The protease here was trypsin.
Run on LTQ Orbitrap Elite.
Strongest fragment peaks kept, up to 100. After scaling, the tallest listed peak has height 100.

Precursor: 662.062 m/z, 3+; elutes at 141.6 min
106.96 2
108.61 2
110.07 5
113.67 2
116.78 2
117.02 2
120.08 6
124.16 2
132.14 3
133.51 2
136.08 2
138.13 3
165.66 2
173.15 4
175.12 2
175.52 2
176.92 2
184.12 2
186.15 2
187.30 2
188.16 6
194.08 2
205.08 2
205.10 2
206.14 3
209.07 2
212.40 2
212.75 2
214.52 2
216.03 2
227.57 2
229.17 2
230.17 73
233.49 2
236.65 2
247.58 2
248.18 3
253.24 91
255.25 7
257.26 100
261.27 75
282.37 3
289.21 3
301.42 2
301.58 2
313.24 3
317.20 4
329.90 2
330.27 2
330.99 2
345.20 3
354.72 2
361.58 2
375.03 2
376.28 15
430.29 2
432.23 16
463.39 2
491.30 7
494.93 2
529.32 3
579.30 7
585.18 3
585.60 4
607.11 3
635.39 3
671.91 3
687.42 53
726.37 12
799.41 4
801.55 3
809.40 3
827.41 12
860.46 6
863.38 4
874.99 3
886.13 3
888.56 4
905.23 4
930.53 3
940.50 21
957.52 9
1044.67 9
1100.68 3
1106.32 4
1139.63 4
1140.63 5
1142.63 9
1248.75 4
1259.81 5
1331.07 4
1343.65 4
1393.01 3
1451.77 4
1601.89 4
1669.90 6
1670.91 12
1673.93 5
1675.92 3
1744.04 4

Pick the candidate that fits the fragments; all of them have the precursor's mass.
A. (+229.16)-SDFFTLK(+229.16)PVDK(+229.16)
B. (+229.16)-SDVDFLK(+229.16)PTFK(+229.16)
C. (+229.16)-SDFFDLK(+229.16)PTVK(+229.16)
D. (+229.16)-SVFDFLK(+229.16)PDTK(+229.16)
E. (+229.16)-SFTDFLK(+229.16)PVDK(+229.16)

A, namely (+229.16)-SDFFTLK(+229.16)PVDK(+229.16).

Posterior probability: 99%
Peak assignments: immonium F at 120.08 | tag ion at 230.17 | a1 at 289.21 | b1 at 317.20 | y1 at 376.28 | b2 at 432.23 | y2 at 491.30 | b3 at 579.30 | y4 at 687.42 | b4 at 726.37 | a5 at 799.41 | b5-18 at 809.40 | b5 at 827.41 | b6 at 940.50 | y5 at 1044.67